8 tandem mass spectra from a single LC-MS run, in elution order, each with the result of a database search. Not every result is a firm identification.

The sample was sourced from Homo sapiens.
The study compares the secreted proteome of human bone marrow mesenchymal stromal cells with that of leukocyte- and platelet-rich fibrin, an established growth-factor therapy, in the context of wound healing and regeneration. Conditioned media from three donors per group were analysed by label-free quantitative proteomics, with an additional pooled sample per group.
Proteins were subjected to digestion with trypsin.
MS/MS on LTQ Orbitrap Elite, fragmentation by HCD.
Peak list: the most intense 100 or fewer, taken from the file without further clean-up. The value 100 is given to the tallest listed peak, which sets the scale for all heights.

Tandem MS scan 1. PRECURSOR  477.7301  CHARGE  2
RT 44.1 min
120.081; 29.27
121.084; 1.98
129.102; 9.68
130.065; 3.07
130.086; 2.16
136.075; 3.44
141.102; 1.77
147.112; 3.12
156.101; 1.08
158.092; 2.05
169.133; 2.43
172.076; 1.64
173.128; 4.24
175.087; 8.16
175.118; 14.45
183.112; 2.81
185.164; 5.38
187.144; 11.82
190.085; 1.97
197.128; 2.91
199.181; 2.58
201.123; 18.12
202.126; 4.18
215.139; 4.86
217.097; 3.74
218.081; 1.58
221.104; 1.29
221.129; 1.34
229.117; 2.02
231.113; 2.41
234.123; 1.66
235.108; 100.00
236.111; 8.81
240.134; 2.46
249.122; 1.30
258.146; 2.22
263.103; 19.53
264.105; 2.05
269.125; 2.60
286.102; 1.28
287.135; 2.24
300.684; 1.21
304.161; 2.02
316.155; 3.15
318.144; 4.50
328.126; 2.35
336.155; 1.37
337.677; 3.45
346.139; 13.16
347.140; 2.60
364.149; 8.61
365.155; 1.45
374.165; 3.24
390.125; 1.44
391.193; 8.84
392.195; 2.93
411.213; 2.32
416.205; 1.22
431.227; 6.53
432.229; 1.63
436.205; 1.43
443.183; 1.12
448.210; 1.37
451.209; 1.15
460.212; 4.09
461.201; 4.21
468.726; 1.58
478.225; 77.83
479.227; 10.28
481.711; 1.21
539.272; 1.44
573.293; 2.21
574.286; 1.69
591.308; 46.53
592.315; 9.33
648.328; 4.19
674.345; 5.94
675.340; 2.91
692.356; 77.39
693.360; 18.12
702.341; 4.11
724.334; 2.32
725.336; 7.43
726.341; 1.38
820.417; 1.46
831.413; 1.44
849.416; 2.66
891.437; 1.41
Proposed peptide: DFTLSSER, 98%
Modifications: none
Backbone bonds with an ion: 5 of 7
Fragment ions:
y1+	175.118
y2+	304.161
y3+	391.193
y5+	591.308
y6+	692.356
b2+	263.103
b3+	364.149
y1-NH3+	158.092
y2-NH3+	287.135
y3-NH3+	374.165
y4-H2O+	460.212
y4-NH3+	461.201
y5-H2O+	573.293
y5-NH3+	574.286
y6-H2O+	674.345
y6-H2O++	337.677
y7-H2O++	411.213
b3-H2O+	346.139
a2+	235.108
a3+	336.155
p-H2O++	468.726
int(LS-CO)	173.128
int(LS-H2O)	183.112
int(TL-CO)	187.144
int(TL-H2O)	197.128
int(LS)	201.123
int(TL)	215.139
int(FT-CO)	221.129
int(FT-H2O)	231.113
int(FT)	249.122
immonium F	120.081
immonium F 13C	121.084
int(LS) 13C	202.126
a2+ 13C	236.111
b2+ 13C	264.105
b3-H2O+ 13C	347.140
b3+ 13C	365.155
y3+ 13C	392.195
y5+ 13C	592.315
y6+ 13C	693.360

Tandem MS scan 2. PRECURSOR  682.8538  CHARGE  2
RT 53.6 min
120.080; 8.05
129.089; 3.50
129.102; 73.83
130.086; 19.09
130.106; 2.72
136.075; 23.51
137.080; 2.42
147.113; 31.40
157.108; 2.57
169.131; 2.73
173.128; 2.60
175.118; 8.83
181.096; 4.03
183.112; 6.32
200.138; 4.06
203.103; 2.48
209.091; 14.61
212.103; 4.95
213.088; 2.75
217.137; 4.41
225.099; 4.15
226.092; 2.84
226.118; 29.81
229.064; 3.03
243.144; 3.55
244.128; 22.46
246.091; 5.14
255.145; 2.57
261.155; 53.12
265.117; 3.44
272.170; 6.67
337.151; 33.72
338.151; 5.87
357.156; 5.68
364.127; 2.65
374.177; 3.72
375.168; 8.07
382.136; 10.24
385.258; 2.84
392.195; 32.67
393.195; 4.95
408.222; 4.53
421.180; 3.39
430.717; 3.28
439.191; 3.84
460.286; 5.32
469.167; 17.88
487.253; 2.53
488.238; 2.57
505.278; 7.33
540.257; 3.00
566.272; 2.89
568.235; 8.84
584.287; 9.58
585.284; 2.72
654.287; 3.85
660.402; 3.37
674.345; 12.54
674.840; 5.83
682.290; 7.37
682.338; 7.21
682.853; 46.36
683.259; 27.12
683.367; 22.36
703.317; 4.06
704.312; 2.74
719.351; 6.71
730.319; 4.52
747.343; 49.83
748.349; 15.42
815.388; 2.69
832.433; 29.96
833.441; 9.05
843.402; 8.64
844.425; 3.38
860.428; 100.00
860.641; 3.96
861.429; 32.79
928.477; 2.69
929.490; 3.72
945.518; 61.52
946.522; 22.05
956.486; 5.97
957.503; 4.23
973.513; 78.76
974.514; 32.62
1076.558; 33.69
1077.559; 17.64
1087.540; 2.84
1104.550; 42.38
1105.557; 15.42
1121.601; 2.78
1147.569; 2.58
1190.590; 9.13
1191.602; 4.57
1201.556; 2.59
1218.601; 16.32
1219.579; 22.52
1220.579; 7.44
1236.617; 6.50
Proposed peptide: RYYTYLIMNK, 99%
Modifications: none
Backbone bonds with an ion: 6 of 9
Taxon: Homo sapiens
Fragment ions:
y1+	147.113
y2+	261.155
y3+	392.195
y4+	505.278
b4+	584.287
b5+	747.343
b5++	374.177
b6+	860.428
b6++	430.717
b7+	973.513
b8+	1104.550
b9+	1218.601
y1-H2O+	129.102
y1-NH3+	130.086
y2-H2O+	243.144
y2-NH3+	244.128
y3-NH3+	375.168
y9-H2O+	1190.590
b4-H2O+	566.272
b5-NH3+	730.319
b6-NH3+	843.402
b7-NH3+	956.486
a5+	719.351
a6+	832.433
a7+	945.518
a8+	1076.558
p-NH3++	674.345
p++	682.853
int(MN)	246.091
int(YT)	265.117
immonium Y	136.075
y1-H2O+ 13C	130.106
immonium Y 13C	137.080
y3+ 13C	393.195
b5+ 13C	748.349
a6+ 13C	833.441
b6+ 13C	861.429
a7+ 13C	946.522
b7+ 13C	974.514
a8+ 13C	1077.559
b8+ 13C	1105.557
y9-H2O+ 13C	1191.602

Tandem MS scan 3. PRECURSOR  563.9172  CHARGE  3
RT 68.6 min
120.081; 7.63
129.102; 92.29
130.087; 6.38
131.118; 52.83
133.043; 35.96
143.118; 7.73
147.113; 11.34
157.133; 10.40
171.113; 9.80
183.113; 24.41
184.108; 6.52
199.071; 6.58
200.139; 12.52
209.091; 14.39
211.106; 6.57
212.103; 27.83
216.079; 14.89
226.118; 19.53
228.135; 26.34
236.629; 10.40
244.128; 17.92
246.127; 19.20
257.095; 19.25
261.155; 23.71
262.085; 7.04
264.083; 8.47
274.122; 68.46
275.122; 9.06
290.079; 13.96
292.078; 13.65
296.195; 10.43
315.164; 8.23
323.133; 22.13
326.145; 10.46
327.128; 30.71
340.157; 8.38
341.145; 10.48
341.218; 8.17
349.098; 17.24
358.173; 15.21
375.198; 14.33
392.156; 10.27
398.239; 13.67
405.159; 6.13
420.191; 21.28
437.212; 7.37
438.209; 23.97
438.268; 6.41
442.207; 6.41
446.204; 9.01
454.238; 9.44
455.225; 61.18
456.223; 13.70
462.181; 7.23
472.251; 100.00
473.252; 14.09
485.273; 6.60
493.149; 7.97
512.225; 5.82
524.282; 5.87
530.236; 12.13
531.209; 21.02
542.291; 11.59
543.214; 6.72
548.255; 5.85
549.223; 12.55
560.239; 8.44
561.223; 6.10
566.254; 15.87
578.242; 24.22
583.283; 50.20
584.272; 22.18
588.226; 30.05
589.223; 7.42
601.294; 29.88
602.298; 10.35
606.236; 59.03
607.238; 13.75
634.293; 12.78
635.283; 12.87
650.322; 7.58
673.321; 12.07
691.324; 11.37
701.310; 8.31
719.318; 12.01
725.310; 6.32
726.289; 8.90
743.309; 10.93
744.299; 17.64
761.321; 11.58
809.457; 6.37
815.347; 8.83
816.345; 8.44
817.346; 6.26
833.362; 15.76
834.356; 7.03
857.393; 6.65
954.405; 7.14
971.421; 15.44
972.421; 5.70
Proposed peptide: unidentified

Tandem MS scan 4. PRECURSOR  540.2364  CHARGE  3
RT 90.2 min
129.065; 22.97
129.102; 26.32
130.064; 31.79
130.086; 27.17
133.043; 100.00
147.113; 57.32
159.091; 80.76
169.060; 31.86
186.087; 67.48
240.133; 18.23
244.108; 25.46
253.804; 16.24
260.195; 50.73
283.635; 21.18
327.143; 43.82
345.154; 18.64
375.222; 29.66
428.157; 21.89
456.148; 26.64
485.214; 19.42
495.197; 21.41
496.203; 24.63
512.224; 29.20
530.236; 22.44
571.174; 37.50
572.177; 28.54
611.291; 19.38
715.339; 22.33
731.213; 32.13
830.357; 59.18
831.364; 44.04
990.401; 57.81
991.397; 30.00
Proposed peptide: GQWGTVC[Carbamidomethyl]DD[Dehydrated]GWDIK, 75%; GQWGTVC[Carbamidomethyl]D[Dehydrated]DGWDIK, 5%
Fragment ions (top candidate):
y1+	147.113
y2+	260.195
y3+	375.222
y6+	715.339
y7+	830.357
y8+	990.401
b2+	186.087
b5+	530.236
y1-H2O+	129.102
y1-NH3+	130.086
b2-NH3+	169.060
b5-H2O+	512.224
b6-H2O+	611.291
int(WG)	244.108
int(WGT-H2O)	327.143
int(WGT)	345.154
int(DD[Dehydrated]GW)	456.148
immonium C(cam)	133.043
immonium W	159.091
y7+ 13C	831.364
y8+ 13C	991.397

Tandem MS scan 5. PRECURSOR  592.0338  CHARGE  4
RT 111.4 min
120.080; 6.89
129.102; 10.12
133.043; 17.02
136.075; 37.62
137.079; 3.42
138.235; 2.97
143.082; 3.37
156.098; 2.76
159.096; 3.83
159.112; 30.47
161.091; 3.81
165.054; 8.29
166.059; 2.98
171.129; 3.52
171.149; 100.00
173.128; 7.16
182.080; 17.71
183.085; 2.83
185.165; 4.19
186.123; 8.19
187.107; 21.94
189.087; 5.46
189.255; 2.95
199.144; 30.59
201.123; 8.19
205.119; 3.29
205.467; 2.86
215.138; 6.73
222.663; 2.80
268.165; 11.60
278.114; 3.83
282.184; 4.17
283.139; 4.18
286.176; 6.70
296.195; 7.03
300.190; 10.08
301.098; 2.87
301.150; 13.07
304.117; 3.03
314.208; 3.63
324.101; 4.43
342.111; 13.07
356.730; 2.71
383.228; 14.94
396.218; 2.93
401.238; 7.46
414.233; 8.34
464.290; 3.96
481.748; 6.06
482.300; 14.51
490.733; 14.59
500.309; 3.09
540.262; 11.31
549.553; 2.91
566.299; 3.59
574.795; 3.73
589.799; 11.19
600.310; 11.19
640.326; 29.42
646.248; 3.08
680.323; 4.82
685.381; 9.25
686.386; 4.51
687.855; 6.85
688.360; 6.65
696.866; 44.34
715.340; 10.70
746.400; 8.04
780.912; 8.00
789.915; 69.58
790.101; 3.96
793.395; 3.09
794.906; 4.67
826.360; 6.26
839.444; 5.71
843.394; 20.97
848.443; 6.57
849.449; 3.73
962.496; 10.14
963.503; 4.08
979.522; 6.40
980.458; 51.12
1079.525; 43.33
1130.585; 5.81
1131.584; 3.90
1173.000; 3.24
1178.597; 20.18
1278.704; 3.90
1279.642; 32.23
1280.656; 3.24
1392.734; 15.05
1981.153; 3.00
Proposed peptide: STGKPTLYNVSLVMSDTAGTC[Carbamidomethyl]Y, 75%; STGKPTLYNVSLIMSDTGGTC[Carbamidomethyl]Y, 15%
Fragment ions (top candidate):
y1+	182.080
y2+	342.111
b2+	189.087
b7+	685.381
b8+	848.443
b9+	962.496
b9++	481.748
b11++	574.795
b14++	746.400
b15++	789.915
y2-H2O+	324.101
b11-H2O+	1130.585
b11-NH3++	566.299
b15-H2O++	780.912
a2+	161.091
int(NVS-H2O)	283.139
int(VSL)	300.190
int(NVS)	301.150
int(NVSL)	414.233
int(PTLYNV)	688.360
immonium C(cam)	133.043
immonium Y	136.075
immonium Y 13C	137.079
y1+ 13C	183.085
b7+ 13C	686.386
b8+ 13C	849.449
b9+ 13C	963.503
b11-H2O+ 13C	1131.584

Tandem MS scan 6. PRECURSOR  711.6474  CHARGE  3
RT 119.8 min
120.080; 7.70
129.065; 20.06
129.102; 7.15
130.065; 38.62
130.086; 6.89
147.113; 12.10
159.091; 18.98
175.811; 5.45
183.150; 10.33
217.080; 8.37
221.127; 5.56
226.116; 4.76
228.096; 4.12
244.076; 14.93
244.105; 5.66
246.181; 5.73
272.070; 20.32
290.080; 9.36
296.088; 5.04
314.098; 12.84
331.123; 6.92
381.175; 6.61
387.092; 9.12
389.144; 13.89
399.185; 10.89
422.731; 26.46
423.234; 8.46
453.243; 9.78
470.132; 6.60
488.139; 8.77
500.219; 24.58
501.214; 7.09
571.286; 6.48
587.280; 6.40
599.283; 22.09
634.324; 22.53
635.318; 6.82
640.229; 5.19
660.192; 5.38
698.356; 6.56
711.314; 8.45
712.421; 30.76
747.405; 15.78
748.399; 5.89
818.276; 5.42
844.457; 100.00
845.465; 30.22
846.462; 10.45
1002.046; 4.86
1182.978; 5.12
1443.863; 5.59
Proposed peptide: not identified

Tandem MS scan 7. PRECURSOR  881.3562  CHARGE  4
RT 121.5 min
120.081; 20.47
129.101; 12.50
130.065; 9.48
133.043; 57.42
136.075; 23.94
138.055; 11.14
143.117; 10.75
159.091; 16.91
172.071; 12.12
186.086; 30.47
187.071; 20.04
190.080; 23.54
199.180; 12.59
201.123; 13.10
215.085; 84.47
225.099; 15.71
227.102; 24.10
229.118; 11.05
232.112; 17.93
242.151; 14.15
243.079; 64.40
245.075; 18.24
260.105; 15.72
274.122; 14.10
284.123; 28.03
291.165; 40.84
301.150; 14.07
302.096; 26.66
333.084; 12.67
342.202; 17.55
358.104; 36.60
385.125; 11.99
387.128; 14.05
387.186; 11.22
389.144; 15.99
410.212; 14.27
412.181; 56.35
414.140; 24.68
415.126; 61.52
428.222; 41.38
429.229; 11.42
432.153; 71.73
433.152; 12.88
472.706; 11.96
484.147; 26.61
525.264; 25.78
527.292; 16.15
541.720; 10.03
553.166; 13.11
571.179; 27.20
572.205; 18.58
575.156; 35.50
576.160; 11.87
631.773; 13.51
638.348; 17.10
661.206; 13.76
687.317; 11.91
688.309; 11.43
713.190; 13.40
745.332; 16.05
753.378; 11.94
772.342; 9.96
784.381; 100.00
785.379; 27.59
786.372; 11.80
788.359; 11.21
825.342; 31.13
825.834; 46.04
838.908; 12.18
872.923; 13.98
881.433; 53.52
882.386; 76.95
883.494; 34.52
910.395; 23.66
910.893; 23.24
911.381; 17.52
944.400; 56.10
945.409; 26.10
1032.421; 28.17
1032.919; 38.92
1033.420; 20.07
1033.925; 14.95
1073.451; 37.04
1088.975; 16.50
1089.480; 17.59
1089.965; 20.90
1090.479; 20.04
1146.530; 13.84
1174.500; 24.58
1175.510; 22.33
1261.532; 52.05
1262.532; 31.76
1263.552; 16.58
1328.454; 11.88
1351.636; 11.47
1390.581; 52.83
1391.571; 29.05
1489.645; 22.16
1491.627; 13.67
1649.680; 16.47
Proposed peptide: C[Pyro-carbamidomethyl]VDGC[Carbamidomethyl]SC[Carbamidomethyl]PEGQLLDEGLC[Carbamidomethyl]VESTEC[Carbamidomethyl]PC[Carbamidomethyl]VHSGK, 75%
Fragment ions:
y3+	291.165
y4+	428.222
y5+	527.292
y6+	687.317
y7+	784.381
y8+	944.400
y8++	472.706
y9+	1073.451
y10+	1174.500
y11+	1261.532
y12+	1390.581
y13+	1489.645
y13++	745.332
y14+	1649.680
y14++	825.342
y16++	910.395
y18++	1032.421
y19++	1088.975
b2+	243.079
b3+	358.104
b4+	415.126
b5+	575.156
y1-H2O+	129.101
y4-H2O+	410.212
b12-H2O+	1328.454
a2+	215.085
int(GQ)	186.086
int(EG)	187.071
int(LD-CO)	201.123
int(HS)	225.099
int(PE)	227.102
int(LD)	229.118
int(C[Carbamidomethyl]V-CO)	232.112
int(QL)	242.151
int(DE)	245.075
int(C[Carbamidomethyl]V)	260.105
int(LC[Carbamidomethyl])	274.122
int(PEG)	284.123
int(DEG)	302.096
int(DGC[Carbamidomethyl])	333.084
int(LLD)	342.202
int(PEGQ)	412.181
int(VDGC[Carbamidomethyl])	432.153
int(PEGQL)	525.264
int(PEGQLL)	638.348
immonium C(cam)	133.043
y4+ 13C	429.229
b5+ 13C	576.160
y7+ 13C	785.379
y16++ 13C	910.893
y8+ 13C	945.409
y18++ 13C	1032.919
y18++ 13C2	1033.420
y18++ 13C3	1033.925
y19++ 13C	1089.480
y10+ 13C	1175.510
y11+ 13C	1262.532

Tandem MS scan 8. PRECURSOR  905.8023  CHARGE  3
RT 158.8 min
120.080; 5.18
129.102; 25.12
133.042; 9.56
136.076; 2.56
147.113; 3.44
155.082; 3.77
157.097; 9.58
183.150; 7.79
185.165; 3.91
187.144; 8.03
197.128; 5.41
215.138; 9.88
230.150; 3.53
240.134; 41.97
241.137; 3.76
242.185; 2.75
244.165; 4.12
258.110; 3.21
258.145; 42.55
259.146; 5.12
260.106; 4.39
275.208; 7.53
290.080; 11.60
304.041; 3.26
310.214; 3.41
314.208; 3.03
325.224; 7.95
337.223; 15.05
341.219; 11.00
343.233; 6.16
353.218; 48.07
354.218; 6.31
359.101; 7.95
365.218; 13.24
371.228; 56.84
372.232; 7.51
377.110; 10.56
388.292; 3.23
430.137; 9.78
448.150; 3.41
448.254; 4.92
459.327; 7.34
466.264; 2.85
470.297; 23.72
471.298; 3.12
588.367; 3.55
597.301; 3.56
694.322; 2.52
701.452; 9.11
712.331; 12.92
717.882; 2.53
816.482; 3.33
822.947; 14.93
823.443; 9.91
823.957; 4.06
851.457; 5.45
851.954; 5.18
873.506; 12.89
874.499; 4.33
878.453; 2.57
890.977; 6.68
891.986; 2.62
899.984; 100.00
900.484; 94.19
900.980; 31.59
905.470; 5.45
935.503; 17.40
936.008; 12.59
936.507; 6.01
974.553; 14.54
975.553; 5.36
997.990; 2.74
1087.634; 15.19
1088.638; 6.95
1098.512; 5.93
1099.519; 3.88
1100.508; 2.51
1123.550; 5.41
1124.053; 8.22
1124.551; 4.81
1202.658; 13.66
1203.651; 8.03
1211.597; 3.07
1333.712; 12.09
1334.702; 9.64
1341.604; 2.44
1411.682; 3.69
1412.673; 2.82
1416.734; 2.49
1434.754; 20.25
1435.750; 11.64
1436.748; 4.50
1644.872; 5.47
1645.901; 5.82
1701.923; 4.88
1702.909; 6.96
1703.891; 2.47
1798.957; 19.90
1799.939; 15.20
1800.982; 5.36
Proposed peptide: [Carbamyl]-LTLVC[Carbamidomethyl]ESAPGPITMDLTGDLEALKK, 90%
Modifications: carbamylation on the N-terminus and carbamidomethylation on C5
Backbone bonds with an ion: 21 of 24
Taxon: Homo sapiens
Fragment ions:
y1+	147.113
y2+	275.208
y3+	388.292
y4+	459.327
y5+	588.367
y6+	701.452
y7+	816.482
y8+	873.506
y9+	974.553
y10+	1087.634
y11+	1202.658
y12+	1333.712
y13+	1434.754
y13++	717.882
y15+	1644.872
y15++	822.947
y16+	1701.923
y16++	851.457
y17+	1798.957
y17++	899.984
y18++	935.503
y21++	1123.550
b1+	157.097
b2+	258.145
b3+	371.228
b4+	470.297
y13-H2O+	1416.734
y17-H2O++	890.977
b2-H2O+	240.134
b3-H2O+	353.218
a1+	129.102
a2+	230.150
a3+	343.233
int(PG)	155.082
int(TL-CO)	187.144
int(TL-H2O)	197.128
int(TL)	215.138
int(LK)	242.185
int(VC[Carbamidomethyl])	260.106
int(C[Carbamidomethyl]E)	290.080
int(TLV)	314.208
int(C[Carbamidomethyl]ES-H2O)	359.101
int(PGPI)	365.218
int(C[Carbamidomethyl]ES)	377.110
int(C[Carbamidomethyl]ESA)	448.150
int(PGPIT)	466.264
immonium C(cam)	133.042
b2-H2O+ 13C	241.137
b2+ 13C	259.146
b3-H2O+ 13C	354.218
b3+ 13C	372.232
b4+ 13C	471.298
y15++ 13C	823.443
y16++ 13C	851.954
y17++ 13C	900.484
y17++ 13C2	900.980
y18++ 13C	936.008
y18++ 13C2	936.507
y9+ 13C	975.553
y10+ 13C	1088.638
y21++ 13C	1124.053
y21++ 13C2	1124.551
y11+ 13C	1203.651
y13+ 13C	1435.750
y13+ 13C2	1436.748